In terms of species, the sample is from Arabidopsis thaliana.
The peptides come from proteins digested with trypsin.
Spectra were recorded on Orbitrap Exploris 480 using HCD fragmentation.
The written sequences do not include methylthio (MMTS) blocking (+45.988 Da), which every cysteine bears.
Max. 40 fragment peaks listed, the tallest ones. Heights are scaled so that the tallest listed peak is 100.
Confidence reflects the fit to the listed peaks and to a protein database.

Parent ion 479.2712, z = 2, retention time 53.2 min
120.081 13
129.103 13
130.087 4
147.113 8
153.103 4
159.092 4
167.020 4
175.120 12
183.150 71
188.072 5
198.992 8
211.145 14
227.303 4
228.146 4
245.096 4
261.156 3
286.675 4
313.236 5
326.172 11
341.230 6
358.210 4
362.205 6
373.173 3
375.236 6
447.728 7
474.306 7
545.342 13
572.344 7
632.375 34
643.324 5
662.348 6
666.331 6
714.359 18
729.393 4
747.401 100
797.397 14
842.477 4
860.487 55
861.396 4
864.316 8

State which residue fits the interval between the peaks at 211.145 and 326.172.
Gap 115.027: aspartate (D), residue mass 115.027.

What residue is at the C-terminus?
R, arginine.

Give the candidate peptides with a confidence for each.
PLDSAVLSR (95%)

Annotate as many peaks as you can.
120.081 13 unknown
129.103 13 unknown
130.087 4 unknown
147.113 8 unknown
153.103 4 unknown
159.092 4 unknown
167.020 4 unknown
175.120 12 y1+
183.150 71 a2+
188.072 5 unknown
198.992 8 unknown
211.145 14 b2+
227.303 4 unknown
228.146 4 unknown
245.096 4 unknown
261.156 3 unknown
286.675 4 unknown
313.236 5 unknown
326.172 11 b3+
341.230 6 unknown
358.210 4 y3-NH3+
362.205 6 unknown
373.173 3 internal DSAV
375.236 6 y3+
447.728 7 unknown
474.306 7 y4+
545.342 13 y5+
572.344 7 unknown
632.375 34 y6+
643.324 5 unknown
662.348 6 unknown
666.331 6 unknown
714.359 18 unknown
729.393 4 y7-H2O+
747.401 100 y7+
797.397 14 unknown
842.477 4 y8-H2O+
860.487 55 y8+
861.396 4 unknown
864.316 8 unknown

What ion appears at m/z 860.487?
At m/z 860.487 the ion is y8+, which denotes the last 8 residues (LDSAVLSR), charge 1+.

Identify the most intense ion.
m/z 747.401 is assigned as y7+, that is, the last 7 residues (DSAVLSR), charge 1+.